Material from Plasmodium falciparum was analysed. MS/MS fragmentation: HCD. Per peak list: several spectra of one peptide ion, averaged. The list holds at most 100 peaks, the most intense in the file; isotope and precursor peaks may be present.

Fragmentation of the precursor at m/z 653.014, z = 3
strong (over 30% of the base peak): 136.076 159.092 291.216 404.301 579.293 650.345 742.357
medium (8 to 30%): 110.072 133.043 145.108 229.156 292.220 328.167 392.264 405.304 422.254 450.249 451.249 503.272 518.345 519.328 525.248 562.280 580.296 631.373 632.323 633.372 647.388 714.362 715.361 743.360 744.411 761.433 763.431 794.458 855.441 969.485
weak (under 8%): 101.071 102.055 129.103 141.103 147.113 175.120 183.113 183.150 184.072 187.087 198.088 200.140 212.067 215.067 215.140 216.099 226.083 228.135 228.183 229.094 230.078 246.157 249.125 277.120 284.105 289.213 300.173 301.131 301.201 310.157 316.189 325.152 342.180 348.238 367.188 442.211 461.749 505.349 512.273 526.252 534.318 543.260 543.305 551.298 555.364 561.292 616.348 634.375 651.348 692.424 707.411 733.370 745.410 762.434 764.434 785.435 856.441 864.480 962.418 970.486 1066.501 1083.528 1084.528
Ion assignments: 291.216 = y1+ +K[iTRAQ4plex] | 404.301 = y2+ +L | 519.328 = y3+ +D | 633.372 = y4+ +N | 761.433 = y5+ +Q | 503.272 = y11+++ | 246.157 = b1+ +[iTRAQ4plex]-T | 450.249 = b3+ +GF | 579.293 = b4+ +E | 742.357 = b5+ +Y | 855.441 = b6+ +L | 969.485 = b7+ +N | 1083.528 = b8+ +N | 616.348 = y4-NH3+ | 744.411 = y5-NH3+ | 1066.501 = b8-NH3+ | 422.254 = a3+ | 551.298 = a4+ | 714.362 = a5+ | 200.140 = LN-CO internal | 228.135 = LN internal | 229.094 = NN internal | 230.078 = ND internal | 249.125 = FE-CO internal | 277.120 = FE internal | 342.180 = LNN internal | 101.071 = imm(Q) | 102.055 = imm(E) | 136.076 = imm(Y) | 145.108 = tag ion | 292.220 = y1+ isotope | 405.304 = y2+ isotope | 580.296 = b4+ isotope | 634.375 = y4+ isotope | 715.361 = a5+ isotope | 743.360 = b5+ isotope | 745.410 = y5-NH3+ isotope | 762.434 = y5+ isotope | 856.441 = b6+ isotope | 970.486 = b7+ isotope | 1084.528 = b8+ isotope
Leading candidate: [iTRAQ4plex]-TGFEYLNNLQNDLK[iTRAQ4plex]
Match confidence: very strong
Mods: an iTRAQ 4-plex tag on the N-terminus and an iTRAQ 4-plex tag on K14 | Monoisotopic mass: 1956.0196 Da | Bond coverage: 12 of 13